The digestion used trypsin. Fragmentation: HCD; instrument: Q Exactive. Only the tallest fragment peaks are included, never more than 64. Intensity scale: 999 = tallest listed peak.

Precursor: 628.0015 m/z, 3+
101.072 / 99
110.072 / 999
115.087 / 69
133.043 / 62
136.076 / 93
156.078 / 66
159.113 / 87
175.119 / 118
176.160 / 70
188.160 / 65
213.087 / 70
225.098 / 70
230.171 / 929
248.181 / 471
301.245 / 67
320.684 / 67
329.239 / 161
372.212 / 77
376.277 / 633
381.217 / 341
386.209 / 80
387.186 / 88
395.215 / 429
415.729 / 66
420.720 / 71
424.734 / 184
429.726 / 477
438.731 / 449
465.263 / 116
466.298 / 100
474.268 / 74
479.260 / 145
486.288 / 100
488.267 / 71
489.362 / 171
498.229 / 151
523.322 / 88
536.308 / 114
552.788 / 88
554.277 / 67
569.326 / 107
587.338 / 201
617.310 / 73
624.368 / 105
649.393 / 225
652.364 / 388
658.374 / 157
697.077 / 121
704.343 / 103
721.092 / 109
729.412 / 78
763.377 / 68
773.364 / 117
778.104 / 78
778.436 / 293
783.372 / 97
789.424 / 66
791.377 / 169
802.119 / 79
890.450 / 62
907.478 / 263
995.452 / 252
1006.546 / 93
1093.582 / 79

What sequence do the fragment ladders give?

From precursor m/z 628.0015 and charge 3+, the neutral mass comes to 1880.983 Da.

Here is the y series, read from the C-terminus and starting from water plus a proton (19.018):
y1 376.277: +357.259 = K(+229.16)
y2 489.362: +113.085 = L/I
y3 649.393: +160.031 = C(+57.02)
y4 778.436: +129.043 = E
y5 907.478: +129.042 = E
y6 1006.546: +99.068 = V
y7 1093.582: +87.036 = S
Subtract the last y ion from the whole peptide (MH+): 788.41 = a gap that this step does not resolve

The b ions, taken from the N-terminus, build up from a proton (1.007):
b1 329.239: +328.232 = V with the terminal +229.16
b2 466.298: +137.059 = H
b3 523.322: +57.024 = G
b4 652.364: +129.042 = E
b5 789.424: +137.060 = H

Assigned peptide [+229.1629]-VHGEHSVEEC[+57.0215]IK[+229.1629], theoretical mass 1880.982 Da. Caveat: nothing in these steps tells L from I.

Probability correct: 0.99
Explained peaks: {"110.072": "H immonium", "133.043": "C(cam) immonium", "225.098": "HS internal", "230.171": "cleaved tag", "301.245": "a1+", "329.239": "b1+", "376.277": "y1+", "386.209": "b5-H2O++", "395.215": "b5++", "429.726": "b6-H2O++", "438.731": "b6++", "466.298": "b2+", "479.260": "b7-H2O++", "488.267": "b7++", "489.362": "y2+", "523.322": "b3+", "552.788": "b8++", "617.310": "b9++", "624.368": "a4+", "649.393": "y3+", "652.364": "b4+", "778.436": "y4+", "789.424": "b5+", "890.450": "y5-NH3+", "907.478": "y5+", "1006.546": "y6+", "1093.582": "y7+"}